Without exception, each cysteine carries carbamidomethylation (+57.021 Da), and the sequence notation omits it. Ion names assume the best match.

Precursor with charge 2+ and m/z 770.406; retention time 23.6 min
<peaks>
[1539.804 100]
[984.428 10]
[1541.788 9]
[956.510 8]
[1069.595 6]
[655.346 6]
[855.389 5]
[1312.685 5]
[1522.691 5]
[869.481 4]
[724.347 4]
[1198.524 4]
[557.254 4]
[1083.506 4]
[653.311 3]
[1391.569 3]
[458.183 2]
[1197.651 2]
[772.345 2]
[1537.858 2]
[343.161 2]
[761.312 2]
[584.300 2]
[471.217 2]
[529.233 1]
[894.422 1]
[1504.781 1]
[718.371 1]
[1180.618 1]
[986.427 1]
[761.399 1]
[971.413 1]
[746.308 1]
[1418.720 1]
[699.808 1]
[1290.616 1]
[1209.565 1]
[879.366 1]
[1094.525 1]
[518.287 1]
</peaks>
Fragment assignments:
- 518.287: y4
- 655.346: y5
- 869.481: y7
- 956.510: y8
- 1069.595: y9
- 1197.651: y10
- 1312.685: y11
- 343.161: b3
- 471.217: b4
- 584.300: b5
- 1180.618: y10-NH3
- 761.399: precursor-H2O 2+
- 1539.804: precursor
Candidate peptides: {"NLDQISTLHETIR": "secure"}
PTMs: none; Calculated monoisotopic mass: 1538.8053 Da; Share of listed intensity explained: 65%; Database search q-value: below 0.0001; Source protein: Coatomer subunit alpha (PDIGIT_LOCUS8396, A0A9W4XRX3); Location: 530-542; Observed mass: 1538.797 Da; Order not shown by the fragments: N1-L2, T7-L8, E10-R13
Looks chimeric with: AAAEDVEMADVEYK, charge 2, m/z 770.84; its peaks: b5 458.183, b6 557.254, y5 653.311, y6 724.347, y7 855.389, y8 984.428, y10 1198.524

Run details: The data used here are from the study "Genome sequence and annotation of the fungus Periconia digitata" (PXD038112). Organism of origin: Periconia digitata. Sample details: strain: Y3 (CNCM I-4278); material: mycelium. Protein digestion was performed with trypsin. For these measurements the instrument was timsTOF Pro.